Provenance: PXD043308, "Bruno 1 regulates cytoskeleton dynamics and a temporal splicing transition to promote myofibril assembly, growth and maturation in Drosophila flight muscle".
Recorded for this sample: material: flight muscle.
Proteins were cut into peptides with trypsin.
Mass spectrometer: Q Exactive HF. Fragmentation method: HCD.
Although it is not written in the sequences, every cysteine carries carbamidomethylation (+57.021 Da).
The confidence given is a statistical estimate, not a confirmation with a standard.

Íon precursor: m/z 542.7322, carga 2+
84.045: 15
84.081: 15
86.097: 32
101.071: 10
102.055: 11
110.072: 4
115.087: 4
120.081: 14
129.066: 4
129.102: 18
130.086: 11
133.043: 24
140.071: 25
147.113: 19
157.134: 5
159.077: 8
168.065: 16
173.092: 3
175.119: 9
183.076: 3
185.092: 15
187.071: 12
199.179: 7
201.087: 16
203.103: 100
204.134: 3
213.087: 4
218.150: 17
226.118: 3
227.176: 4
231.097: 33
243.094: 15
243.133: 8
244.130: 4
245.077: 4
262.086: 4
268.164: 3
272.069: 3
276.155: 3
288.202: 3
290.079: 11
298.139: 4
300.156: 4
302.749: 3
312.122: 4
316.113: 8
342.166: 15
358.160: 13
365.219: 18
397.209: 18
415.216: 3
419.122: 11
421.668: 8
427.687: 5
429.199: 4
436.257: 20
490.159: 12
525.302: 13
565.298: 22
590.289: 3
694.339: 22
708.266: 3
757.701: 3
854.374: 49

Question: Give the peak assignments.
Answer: 84.045 -> Imm-E-H2O, 84.081 -> Imm-K-NH3, 102.055 -> Imm-E, 120.081 -> Imm-F, 129.102 -> y1-H2O, 130.086 -> y1-NH3, 133.043 -> Imm-C(cam), 147.113 -> y1, 173.092 -> int(EA-CO), 183.076 -> int(EA-H2O), 201.087 -> int(EA), 203.103 -> a2, 213.087 -> b2-H2O, 218.150 -> y2, 231.097 -> b2, 262.086 -> int(EC-CO), 272.069 -> int(EC-H2O), 290.079 -> int(EC), 365.219 -> y3, 419.122 -> int(ECE), 427.687 -> y7^2, 436.257 -> y4, 490.159 -> int(CEEA), 565.298 -> y5, 694.339 -> y6, 854.374 -> y7

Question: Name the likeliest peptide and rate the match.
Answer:
* TECEEAFAK [very strong]

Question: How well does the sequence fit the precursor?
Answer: From the calculated m/z, 542.7344, an error of -4.1 ppm follows.